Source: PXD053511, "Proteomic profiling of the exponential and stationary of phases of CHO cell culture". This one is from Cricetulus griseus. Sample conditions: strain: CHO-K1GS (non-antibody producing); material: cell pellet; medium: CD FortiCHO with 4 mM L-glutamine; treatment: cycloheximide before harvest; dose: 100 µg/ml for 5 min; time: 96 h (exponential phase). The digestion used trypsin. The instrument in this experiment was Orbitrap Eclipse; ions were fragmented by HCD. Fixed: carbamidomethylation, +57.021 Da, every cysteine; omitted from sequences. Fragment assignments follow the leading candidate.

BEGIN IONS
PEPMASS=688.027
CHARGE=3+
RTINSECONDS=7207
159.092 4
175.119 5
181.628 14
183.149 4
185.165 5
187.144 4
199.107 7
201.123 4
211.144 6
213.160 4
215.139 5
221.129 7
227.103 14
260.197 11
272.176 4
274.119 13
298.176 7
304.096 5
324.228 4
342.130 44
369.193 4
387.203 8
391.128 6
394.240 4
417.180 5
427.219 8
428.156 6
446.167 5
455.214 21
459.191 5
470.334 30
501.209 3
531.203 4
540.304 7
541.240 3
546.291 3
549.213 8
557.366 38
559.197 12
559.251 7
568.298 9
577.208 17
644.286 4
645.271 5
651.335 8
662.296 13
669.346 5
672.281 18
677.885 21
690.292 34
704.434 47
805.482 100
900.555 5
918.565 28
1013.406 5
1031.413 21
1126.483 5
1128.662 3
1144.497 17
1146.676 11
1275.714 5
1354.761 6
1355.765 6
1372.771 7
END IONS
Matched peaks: y2 +LK 260.197; y3++ +I 187.144; y4 +P 470.334; y5 +S 557.366; y6 +F 704.434; y7 +T 805.482; y8 +L 918.565; y10 +DL 1146.676; y11 +E 1275.714; y12 +P 1372.771; b3 +MGD 304.096; b4 +S 391.128; b5 +W 577.208; b6 +I 690.292; b9 +PED 1031.413; b10 +L 1144.497; y7-H2O++ 394.240; y8-H2O 900.555; y10-H2O 1128.662; y12-H2O 1354.761; y12-H2O++ 677.885; b5-H2O 559.197; b6-H2O 672.281; b9-H2O 1013.406; b10-H2O 1126.483; a5 549.213; a6 662.296; internal-IP-CO 183.149; internal-PE-CO 199.107; internal-IP 211.144; internal-LT 215.139; internal-PE 227.103; internal-SW 274.119; internal-SPI 298.176; internal-PIL 324.228; internal-PED 342.130; internal-SWI-H2O 369.193; internal-SWI 387.203; internal-GDSW 446.167; internal-IPED 455.214; internal-PEDLL 568.298; internal-PEDLLT 669.346; imm W 159.092; y12-H2O isotope 1355.765
Top hit: MGDSWIPEDLLTFSPILK
Probability: 99%
Modified residues: none
Formula: C96H148N20O28S
Calculated monoisotopic mass: 2061.0493 Da
Matched intensity: 85%
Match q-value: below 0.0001
Measured neutral mass: 2061.059 Da
Order taken from the database: M1-D3, L17-K18